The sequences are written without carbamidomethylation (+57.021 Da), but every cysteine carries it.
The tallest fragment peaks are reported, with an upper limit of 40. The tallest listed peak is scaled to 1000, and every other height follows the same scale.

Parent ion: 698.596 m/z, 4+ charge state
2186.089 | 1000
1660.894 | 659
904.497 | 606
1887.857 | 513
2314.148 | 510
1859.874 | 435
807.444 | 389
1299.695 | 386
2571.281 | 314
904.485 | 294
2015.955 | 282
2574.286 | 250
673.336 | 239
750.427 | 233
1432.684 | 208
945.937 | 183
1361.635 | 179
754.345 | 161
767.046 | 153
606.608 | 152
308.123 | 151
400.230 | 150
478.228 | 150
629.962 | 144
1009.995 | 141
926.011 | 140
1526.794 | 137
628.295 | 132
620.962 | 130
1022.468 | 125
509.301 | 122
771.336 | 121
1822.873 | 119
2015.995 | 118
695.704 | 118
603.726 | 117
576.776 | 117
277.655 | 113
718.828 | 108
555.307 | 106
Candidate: GYSGLQGLPGLAGLHGDQGAPGPVGPAGPR with a calcium ion in place of two protons (+37.947 Da) (unlocalised) - 40% or none of these - 60%
Assigned peaks:
2186.089 | 1000 y24
1660.894 | 659 ?
904.497 | 606 y10
1887.857 | 513 b20
2314.148 | 510 y25
1859.874 | 435 a20
807.444 | 389 y9
1299.695 | 386 ?
2571.281 | 314 y28
904.485 | 294 ?
2015.955 | 282 y22
2574.286 | 250 ?
673.336 | 239 ?
750.427 | 233 y8
1432.684 | 208 ?
945.937 | 183 ?
1361.635 | 179 ?
754.345 | 161 y16^2+
767.046 | 153 ?
606.608 | 152 ?
308.123 | 151 b3
400.230 | 150 y4
478.228 | 150 b5
629.962 | 144 ?
1009.995 | 141 ?
926.011 | 140 ?
1526.794 | 137 ?
628.295 | 132 ?
620.962 | 130 ?
1022.468 | 125 ?
509.301 | 122 ?
771.336 | 121 ?
1822.873 | 119 ?
2015.995 | 118 ?
695.704 | 118 ?
603.726 | 117 ?
576.776 | 117 ?
277.655 | 113 y6^2+
718.828 | 108 ?
555.307 | 106 ?

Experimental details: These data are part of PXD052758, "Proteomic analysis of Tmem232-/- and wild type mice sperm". The specimen is from Mus musculus. Experimental condition: material: sperm from caudal epididymis; time: 8 weeks old; multiplexed genotypes: Tmem232 knockout and wild type. For digestion, trypsin was used. The experiment used timsTOF Pro as its mass spectrometer. Note that fragments of known charge are reported as if singly charged.